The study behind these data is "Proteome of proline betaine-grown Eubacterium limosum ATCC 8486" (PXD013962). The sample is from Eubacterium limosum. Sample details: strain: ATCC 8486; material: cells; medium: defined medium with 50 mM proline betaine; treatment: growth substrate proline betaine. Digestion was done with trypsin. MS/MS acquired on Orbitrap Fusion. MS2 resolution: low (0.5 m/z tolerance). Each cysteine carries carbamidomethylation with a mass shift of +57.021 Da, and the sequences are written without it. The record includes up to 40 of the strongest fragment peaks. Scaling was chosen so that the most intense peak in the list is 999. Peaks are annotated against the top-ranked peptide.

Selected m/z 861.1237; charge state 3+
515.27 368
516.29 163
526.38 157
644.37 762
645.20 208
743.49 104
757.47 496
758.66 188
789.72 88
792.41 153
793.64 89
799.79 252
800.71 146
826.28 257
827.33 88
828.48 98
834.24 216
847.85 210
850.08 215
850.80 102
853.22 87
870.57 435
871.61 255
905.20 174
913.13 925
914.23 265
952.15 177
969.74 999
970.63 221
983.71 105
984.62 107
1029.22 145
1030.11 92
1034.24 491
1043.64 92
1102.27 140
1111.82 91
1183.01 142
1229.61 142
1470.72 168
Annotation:
ion	m/z
y5	515.27
y5 M+1	516.29
b5	526.38
y6	644.37
y6 M+1	645.20
y7	757.47
y7 M+1	758.66
y14^2 or b14^2	799.79
y8	870.57
y8 M+1	871.61
b16^2	913.13
b17^2	969.74
y9	983.71
b9	984.62
b18^2	1034.24
y10	1111.82
b21^2	1183.01
b13	1470.72
Hits:
  GLELLTNNEEDLEQIILEPLSAK (0.90)
Calculated mass: 2580.3534 Da | Mass error: -1.6 ppm | Bonds covered: 9 of 22 | Neutral mass: 2580.349 Da | Residues whose order the peaks leave open: G1-L5, T6-E9, E10-E13, P19-S21, A22-K23